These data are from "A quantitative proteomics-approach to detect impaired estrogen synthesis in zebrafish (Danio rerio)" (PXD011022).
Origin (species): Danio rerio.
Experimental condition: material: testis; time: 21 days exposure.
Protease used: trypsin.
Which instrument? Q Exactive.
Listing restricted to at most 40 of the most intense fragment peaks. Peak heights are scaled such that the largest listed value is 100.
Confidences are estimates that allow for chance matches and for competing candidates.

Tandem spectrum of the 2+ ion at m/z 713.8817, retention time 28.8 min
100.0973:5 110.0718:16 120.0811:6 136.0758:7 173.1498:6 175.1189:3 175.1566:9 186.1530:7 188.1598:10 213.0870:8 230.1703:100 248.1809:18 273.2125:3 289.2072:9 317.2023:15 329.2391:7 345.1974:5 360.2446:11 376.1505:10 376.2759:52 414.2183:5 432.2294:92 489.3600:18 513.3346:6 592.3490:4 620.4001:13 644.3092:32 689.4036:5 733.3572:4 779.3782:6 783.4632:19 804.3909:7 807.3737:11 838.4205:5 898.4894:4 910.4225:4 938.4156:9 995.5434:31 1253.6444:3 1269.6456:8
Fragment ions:
cleaved tag: 230.1703
b(2): 432.2294
y(1): 376.2759
b(4): 644.3092
y(6): 995.5434
y(4): 783.4632
y(2): 489.3600
b(1): 317.2023
y(3): 620.4001
b(5): 807.3737
int(PDY): 376.1505
b(6): 938.4156
a(1): 289.2072
int(DP): 213.0870
Y immonium: 136.0758
a(5): 779.3782
b(2)-H2O: 414.2183
y(5): 898.4894
a(6): 910.4225
Peptide call: [+229.1629]-SDPDYMLK[+229.1629] - 0.99
Mods: a TMT 6/10/11-plex tag on the N-terminus and a TMT 6/10/11-plex tag on K8 | Elemental formula: C58[13C]8H105N11[15N]2O19S | Intensity explained: 75% | Backbone bonds with an ion: 7 of 7